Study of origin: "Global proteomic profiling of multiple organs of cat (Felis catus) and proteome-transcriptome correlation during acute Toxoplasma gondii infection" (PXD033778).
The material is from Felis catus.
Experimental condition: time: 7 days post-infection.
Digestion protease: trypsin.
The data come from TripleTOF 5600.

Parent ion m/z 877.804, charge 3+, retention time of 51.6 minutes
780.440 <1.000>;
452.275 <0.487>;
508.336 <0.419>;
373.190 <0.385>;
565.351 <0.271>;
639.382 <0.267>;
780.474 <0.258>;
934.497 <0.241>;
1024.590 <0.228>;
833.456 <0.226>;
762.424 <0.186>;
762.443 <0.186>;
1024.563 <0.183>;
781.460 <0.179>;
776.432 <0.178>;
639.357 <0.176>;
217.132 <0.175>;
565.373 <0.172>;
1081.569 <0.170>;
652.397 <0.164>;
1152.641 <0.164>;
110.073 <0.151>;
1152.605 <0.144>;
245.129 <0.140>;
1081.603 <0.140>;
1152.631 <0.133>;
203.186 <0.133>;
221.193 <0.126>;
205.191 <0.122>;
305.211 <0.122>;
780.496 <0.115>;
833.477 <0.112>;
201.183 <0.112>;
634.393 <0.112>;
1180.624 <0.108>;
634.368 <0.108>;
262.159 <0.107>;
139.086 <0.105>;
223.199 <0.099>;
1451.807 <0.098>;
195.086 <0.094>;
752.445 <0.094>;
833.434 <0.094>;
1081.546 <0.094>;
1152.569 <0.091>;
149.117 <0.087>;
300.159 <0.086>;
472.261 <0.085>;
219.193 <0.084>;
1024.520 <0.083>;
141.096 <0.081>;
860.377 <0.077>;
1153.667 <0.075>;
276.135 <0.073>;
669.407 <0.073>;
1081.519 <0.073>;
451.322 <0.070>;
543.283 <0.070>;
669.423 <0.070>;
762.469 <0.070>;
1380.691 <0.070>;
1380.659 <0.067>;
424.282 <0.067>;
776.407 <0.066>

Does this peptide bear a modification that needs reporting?
Yes, the peptide bears an iTRAQ 8-plex tag on the N-terminus and an iTRAQ 8-plex tag on K18.

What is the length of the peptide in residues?
Residue count: 18.

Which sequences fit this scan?
[+304.2054]-FLSQPFQVAEVFTGHMGK[+304.2054]
Reliability: 0.99

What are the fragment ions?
{"110.073": "H immonium", "195.086": "internal GH", "217.132": "internal PF-CO", "245.129": "internal PF", "276.135": "internal FQ", "305.211": "tag ion", "424.282": "a(1)", "451.322": "y(1)", "452.275": "b(1)", "508.336": "y(2)", "565.373": "b(2)", "634.393": "b(3)-H2O", "639.382": "y(3)", "652.397": "b(3)", "762.443": "b(4)-H2O", "776.432": "y(4)", "780.440": "b(4)", "833.456": "y(5)", "934.497": "y(6)", "1024.590": "b(6)", "1081.569": "y(7)", "1152.631": "b(7)", "1180.624": "y(8)", "1380.691": "y(10)", "1451.807": "b(10)"}

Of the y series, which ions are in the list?
y1, y2, y3, y4, y5, y6, y7, y8 and y10.

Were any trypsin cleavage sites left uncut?
There are none.